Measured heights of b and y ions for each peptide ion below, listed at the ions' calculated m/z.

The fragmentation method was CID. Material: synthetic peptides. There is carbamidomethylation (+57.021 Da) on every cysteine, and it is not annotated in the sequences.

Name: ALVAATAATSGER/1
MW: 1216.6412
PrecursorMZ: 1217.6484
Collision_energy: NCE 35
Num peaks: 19
355.234 15 b4
361.183 22 y3
426.271 42 b5
448.215 62 y4
527.319 45 b6
549.263 47 y5
598.356 60 b7
620.300 62 y6
669.393 82 b8
691.337 84 y7
770.441 29 b9
792.385 76 y8
857.473 7 b10
863.422 100 y9
914.494 18 b11
934.459 87 y10
1033.527 80 y11
1043.537 56 b12
1146.611 27 y12

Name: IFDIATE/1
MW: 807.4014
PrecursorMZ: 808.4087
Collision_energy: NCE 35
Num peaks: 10
249.108 2 y2
261.160 4 b2
320.145 2 y3
376.187 54 b3
433.229 6 y4
489.271 32 b4
548.256 18 y5
560.308 100 b5
661.356 70 b6
695.325 4 y6

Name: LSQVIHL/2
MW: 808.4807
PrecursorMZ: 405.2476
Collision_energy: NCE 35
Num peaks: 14
132.102 4 y1
201.123 43 b2
269.161 20 y2
305.190 32 y5^2
329.182 11 b3
339.700 25 b6^2
348.706 12 y6^2
382.245 36 y3
428.250 12 b4
481.313 45 y4
541.334 16 b5
609.372 100 y5
678.393 14 b6
696.404 36 y6

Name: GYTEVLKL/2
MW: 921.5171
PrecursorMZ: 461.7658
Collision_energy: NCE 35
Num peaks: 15
132.102 7 y1
221.092 16 b2
260.197 36 y2
322.140 10 b3
351.723 11 y6^2
373.281 15 y3
396.219 90 b7^2
433.255 14 y7^2
451.182 6 b4
472.349 11 y4
550.251 15 b5
601.392 13 y5
663.335 65 b6
702.440 47 y6
791.430 100 b7

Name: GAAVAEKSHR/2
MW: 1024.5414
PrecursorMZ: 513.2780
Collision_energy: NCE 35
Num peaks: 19
175.119 17 y1
200.103 22 b3
299.171 13 b4
312.178 11 y2
364.196 20 y6^2
370.208 7 b5
399.210 50 y3
413.730 46 y7^2
449.249 64 y8^2
484.767 21 y9^2
499.251 17 b6
527.305 40 y4
627.346 5 b7
656.347 48 y5
714.378 8 b8
727.385 100 y6
826.453 13 y7
851.437 19 b9
897.490 4 y8